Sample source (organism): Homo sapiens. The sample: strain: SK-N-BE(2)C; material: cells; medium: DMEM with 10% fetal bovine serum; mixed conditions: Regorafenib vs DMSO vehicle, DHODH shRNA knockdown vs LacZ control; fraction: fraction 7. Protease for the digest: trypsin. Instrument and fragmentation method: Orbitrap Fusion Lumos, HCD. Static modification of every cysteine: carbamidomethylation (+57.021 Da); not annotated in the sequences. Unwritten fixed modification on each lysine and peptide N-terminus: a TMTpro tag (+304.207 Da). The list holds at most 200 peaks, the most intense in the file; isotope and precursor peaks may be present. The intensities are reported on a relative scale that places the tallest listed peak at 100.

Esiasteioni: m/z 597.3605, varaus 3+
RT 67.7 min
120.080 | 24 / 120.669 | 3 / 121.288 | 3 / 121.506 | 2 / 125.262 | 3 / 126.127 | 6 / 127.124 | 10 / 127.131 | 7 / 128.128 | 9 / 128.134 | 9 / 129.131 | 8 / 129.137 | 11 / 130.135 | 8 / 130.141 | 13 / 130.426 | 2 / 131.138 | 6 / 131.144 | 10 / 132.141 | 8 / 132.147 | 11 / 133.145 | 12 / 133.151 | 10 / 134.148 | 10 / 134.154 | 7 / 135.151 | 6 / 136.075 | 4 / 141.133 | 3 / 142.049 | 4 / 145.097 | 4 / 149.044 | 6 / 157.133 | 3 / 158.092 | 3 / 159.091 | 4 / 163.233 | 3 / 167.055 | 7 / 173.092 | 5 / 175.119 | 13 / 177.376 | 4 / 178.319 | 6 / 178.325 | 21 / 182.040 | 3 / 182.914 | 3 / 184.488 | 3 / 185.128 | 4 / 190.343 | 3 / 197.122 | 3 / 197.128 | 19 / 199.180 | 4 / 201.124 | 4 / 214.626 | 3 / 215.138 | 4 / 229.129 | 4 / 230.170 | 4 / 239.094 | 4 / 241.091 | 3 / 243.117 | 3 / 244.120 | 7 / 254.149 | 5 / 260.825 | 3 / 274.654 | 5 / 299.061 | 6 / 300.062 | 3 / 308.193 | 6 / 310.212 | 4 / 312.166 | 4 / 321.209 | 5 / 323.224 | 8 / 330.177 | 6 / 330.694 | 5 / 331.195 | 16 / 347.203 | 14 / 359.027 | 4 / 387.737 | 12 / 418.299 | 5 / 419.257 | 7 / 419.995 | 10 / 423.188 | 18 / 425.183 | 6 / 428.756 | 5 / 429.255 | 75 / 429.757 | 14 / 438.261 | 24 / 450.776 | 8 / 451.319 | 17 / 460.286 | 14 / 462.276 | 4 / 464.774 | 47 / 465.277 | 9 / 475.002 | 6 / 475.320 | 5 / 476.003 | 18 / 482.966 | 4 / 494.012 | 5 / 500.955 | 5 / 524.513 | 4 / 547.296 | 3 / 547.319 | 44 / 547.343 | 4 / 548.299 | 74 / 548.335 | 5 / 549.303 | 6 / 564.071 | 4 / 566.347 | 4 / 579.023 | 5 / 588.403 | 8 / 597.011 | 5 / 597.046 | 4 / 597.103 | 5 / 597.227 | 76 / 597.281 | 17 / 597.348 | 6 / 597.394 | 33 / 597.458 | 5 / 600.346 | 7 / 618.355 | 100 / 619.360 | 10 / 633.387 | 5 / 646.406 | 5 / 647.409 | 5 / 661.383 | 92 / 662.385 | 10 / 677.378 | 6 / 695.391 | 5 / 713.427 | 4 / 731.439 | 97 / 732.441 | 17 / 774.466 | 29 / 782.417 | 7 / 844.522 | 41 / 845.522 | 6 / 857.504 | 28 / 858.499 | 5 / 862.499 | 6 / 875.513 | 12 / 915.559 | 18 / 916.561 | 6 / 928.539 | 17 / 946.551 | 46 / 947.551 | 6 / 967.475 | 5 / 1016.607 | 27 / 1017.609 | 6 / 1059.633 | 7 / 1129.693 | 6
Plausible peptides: {"NEILTAILASLTAR": "99%"}
PTMs: only the fixed ones; Calculated monoisotopic mass: 1789.0634 Da; Precursor error: -2.1 ppm; Explained intensity: 57%; Cleavages seen: 12 of 13; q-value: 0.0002; From protein: Alpha-ketoglutarate-dependent dioxygenase FTO (FTO, Q9C0B1); Position in protein: 432-445; Protein's organism: Homo sapiens; Precursor neutral mass: 1789.060 Da
Annotation: 175.119: y1 | 347.203: y3 | 460.286: y4 | 547.319: y5 | 618.355: y6 | 731.439: y7 | 844.522: y8 | 915.559: y9 | 1016.607: y10 | 1129.693: y11 | 419.257: b1 | 548.299: b2 | 661.383: b3 | 774.466: b4 | 875.513: b5 | 946.551: b6 | 1059.633: b7 | 158.092: y1-17 | 229.129: y2-17 | 330.177: y3-17 | 600.346: y6-18 | 713.427: y7-18 | 857.504: b5-18 | 928.539: b6-18 | 633.387: a3 | 145.097: int TA-28 | 157.133: int AI-28 | 173.092: int TA | 185.128: int AI | 197.128: int LT-18 | 201.124: int SL | 215.138: int LT | 126.127: reporter ion | 127.124: reporter ion | 127.131: reporter ion | 128.128: reporter ion | 128.134: reporter ion | 129.131: reporter ion | 129.137: reporter ion | 130.135: reporter ion | 130.141: reporter ion | 131.138: reporter ion | 131.144: reporter ion | 132.141: reporter ion | 132.147: reporter ion | 133.145: reporter ion | 133.151: reporter ion | 134.148: reporter ion | 134.154: reporter ion | 135.151: reporter ion | 549.303: b2 13C | 619.360: y6 13C | 662.385: b3 13C | 732.441: y7 13C | 845.522: y8 13C | 916.561: y9 13C | 947.551: b6 13C | 1017.609: y10 13C